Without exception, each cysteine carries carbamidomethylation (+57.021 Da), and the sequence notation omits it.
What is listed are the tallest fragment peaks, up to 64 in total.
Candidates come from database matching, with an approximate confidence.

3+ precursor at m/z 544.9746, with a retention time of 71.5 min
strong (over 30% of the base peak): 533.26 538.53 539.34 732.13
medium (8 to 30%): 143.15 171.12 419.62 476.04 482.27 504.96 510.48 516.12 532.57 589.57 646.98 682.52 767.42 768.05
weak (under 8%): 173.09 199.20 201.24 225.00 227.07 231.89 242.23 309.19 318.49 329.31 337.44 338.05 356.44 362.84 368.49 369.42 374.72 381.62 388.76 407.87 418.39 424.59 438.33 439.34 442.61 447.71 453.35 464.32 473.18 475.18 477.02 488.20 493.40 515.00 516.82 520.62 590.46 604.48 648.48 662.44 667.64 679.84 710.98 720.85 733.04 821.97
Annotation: y_9++ (533.26), y_10++ +L (589.57), y_11++ +D (646.98), y_12++ +A (682.52), y_13++ +V (732.13), y_14++ +A (767.42), b_2 +VA (171.12), a_2 (143.15), a_3 (242.23), prec-H2O+++ (539.34)
Best hit: VAVADLDRLTAIYGR
ID confidence: confident
Formula: C72H121N21O22 | Monoisotopic mass: 1631.8995 Da | Precursor mass error: +1.5 ppm | Intensity explained: 45% | Backbone bonds with an ion: 6 of 14 | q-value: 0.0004 | Precursor neutral mass: 1631.902 Da | Order not shown by the fragments: D7-R15

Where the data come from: The sample under study is from Methylorubrum extorquens PA1. Recorded for this sample: strain: PA1; material: bacterial cells; setting: in planta (Arabidopsis thaliana phyllosphere). Proteins were subjected to digestion with trypsin. Recorded with HCD fragmentation (instrument: Orbitrap Fusion). MS2 resolution: low (0.5 m/z tolerance).